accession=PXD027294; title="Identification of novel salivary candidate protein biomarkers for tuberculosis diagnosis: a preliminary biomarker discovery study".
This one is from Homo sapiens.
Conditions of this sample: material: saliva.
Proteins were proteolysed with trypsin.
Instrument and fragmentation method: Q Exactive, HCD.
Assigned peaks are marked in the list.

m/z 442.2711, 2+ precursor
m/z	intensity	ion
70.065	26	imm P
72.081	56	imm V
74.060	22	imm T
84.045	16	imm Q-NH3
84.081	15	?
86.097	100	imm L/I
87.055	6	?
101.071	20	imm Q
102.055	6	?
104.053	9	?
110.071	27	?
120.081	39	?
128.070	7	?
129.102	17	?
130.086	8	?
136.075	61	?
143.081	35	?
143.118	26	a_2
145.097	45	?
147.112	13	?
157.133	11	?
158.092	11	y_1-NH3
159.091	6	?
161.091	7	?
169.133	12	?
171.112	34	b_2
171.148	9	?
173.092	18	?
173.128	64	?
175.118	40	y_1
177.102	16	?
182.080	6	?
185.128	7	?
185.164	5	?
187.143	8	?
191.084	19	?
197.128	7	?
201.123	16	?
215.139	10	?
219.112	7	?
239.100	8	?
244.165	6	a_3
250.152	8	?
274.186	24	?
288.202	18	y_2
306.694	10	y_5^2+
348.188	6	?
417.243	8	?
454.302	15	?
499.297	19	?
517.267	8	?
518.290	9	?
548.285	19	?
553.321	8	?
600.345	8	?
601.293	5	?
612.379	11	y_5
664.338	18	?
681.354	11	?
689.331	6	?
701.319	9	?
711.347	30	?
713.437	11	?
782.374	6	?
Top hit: VATPVQLR [about even, 40%]; else something else [about even, 60%]